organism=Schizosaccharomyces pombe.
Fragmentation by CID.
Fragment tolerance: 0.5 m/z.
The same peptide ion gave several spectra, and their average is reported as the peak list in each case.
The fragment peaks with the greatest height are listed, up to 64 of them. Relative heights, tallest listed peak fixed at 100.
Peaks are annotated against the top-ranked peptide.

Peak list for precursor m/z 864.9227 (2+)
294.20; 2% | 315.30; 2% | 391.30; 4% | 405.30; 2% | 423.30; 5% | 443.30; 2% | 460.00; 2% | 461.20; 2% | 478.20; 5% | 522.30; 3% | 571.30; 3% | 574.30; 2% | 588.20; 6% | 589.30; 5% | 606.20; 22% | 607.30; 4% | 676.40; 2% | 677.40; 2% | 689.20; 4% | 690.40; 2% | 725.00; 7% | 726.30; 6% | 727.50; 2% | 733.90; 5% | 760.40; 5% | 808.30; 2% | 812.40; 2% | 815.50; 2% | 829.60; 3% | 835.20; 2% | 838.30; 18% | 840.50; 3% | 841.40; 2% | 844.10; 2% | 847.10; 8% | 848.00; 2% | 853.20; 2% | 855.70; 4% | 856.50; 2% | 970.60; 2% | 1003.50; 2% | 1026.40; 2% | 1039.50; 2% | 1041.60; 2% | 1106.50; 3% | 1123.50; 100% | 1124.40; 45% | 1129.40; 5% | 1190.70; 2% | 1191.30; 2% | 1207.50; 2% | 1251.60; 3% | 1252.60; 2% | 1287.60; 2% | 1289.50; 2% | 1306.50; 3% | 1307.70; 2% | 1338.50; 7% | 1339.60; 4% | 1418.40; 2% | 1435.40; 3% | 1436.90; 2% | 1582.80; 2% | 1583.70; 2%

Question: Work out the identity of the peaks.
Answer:
m/z 1123.50: y9
m/z 1124.40: y9 M+1
m/z 606.20: b5
m/z 1338.50: y11
m/z 588.20: b5-H2O
m/z 726.30: y6
m/z 733.90: y12++
m/z 478.20: b4
m/z 423.30: y3
m/z 607.30: b5 M+1
m/z 391.30: b3
m/z 1339.60: y11 M+1
m/z 840.50: y7
m/z 1106.50: y9-NH3
m/z 522.30: y4
m/z 1306.50: b11
m/z 1251.60: y10
m/z 1307.70: b11 M+1
m/z 1003.50: b8
m/z 294.20: y2
m/z 1207.50: b10
m/z 841.40: y7 M+1
m/z 1252.60: y10 M+1

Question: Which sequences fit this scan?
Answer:
1) VYQSQPWNGFVEFK, probability 0.99

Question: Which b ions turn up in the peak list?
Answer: b3, b4, b5, b8, b10 and b11.